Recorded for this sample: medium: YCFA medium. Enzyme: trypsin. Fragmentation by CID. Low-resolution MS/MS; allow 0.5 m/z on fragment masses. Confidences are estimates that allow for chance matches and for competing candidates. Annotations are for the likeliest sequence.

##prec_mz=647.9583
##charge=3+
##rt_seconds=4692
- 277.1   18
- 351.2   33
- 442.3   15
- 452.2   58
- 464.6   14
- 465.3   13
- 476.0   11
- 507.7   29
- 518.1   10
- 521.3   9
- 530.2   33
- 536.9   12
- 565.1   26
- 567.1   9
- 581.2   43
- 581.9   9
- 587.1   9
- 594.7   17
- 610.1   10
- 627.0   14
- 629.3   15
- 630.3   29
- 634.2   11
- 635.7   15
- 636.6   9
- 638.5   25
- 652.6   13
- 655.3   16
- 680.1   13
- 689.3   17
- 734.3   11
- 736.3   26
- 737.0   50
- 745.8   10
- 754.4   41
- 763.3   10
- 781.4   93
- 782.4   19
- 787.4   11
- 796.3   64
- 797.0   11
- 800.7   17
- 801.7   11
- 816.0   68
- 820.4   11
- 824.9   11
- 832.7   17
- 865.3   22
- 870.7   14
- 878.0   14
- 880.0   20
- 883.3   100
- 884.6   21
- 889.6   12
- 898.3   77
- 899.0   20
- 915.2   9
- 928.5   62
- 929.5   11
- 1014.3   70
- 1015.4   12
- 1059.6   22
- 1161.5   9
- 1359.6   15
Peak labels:
y3 +GFK	351.2
y4 +T	452.2
y7 +ESL	781.4
y8 +F	928.5
y8++	464.6
y9 +M	1059.6
y9++	530.2
y10++ +E	594.7
b6	655.3
b8 +VE	883.3
b8++	442.3
b9 +M	1014.3
b9++	507.7
b10 +F	1161.5
b10++	581.2
b12++ +ES	689.3
b14++ +LT	796.3
b15++ +G	824.9
y2-NH3	277.1
b7-H2O	736.3
b8-H2O	865.3
b13-H2O++	737.0
b14-H2O++	787.4
b15-H2O++	816.0
y13++ or b7	754.4
y16++ or b16++	898.3
y7 iso1	782.4
y8 iso1	929.5
b9 iso1	1015.4
Peptide candidates:
  M[+15.9949]AESYGVEMFESLTGFK, probability 99%
Elemental formula: C86H128N18O29S2 | Theoretical neutral mass: 1940.8536 Da | Precursor error: -0.3 ppm | Intensity explained: 69% | Bonds covered: 9 of 16 | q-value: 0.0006 | Protein's organism: Butyrivibrio fibrisolvens | Neutral mass: 1940.853 Da